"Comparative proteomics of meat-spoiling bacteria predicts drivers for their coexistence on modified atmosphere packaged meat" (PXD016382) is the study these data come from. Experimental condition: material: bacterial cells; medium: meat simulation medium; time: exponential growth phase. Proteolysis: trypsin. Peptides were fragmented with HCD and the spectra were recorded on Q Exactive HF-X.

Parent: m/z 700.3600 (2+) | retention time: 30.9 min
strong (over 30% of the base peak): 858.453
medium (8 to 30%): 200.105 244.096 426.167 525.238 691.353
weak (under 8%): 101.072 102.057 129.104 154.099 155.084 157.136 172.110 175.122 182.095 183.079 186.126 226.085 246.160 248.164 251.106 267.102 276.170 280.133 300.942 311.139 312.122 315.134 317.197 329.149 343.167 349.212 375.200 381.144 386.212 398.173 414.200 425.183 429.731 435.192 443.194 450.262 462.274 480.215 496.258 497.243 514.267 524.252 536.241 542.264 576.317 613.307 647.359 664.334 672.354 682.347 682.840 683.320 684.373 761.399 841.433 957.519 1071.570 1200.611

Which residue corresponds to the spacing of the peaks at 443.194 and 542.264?
The gap equals 99.070 and corresponds to valine (V), which has a residue mass of 99.068.

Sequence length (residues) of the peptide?
Residue count: 13.

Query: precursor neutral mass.
Taking the proton mass 1.00728 off the m/z and then multiplying by 2 gives 1398.705 Da.

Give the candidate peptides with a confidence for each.
QAENVPNANSVTR [firm]

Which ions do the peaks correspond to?
101.07 a1; 102.06 imm. E; 172.11 a2; 175.12 y1; 182.10 b2-18; 183.08 b2-17; 200.11 b2; 226.09 int(EN-18); 244.10 int(EN); 276.17 y2; 311.14 b3-18; 312.12 b3-17; 315.13 int(AEN); 329.15 b3; 343.17 int(ENV); 414.20 int(AENV); 425.18 b4-18; 426.17 b4-17; 429.73 y8^2; 443.19 b4; 462.27 y4; 514.27 a5; 524.25 b5-18; 525.24 b5-17; 542.26 b5; 576.32 y5; 647.36 y6; 691.35 precursor-18^2; 761.40 y7; 841.43 y8-17; 858.45 y8; 957.52 y9; 1071.57 y10; 1200.61 y11

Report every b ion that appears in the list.
b2, b3, b4 and b5.

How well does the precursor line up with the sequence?
Using the theoretical m/z of 700.3499, one obtains an error of +14.5 ppm.

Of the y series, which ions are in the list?
y1, y2, y4, y5, y6, y7, y8, y9, y10 and y11.

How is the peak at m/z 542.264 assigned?
That's b5 at m/z 542.264, in other words the first 5 residues (QAENV), charge 1+.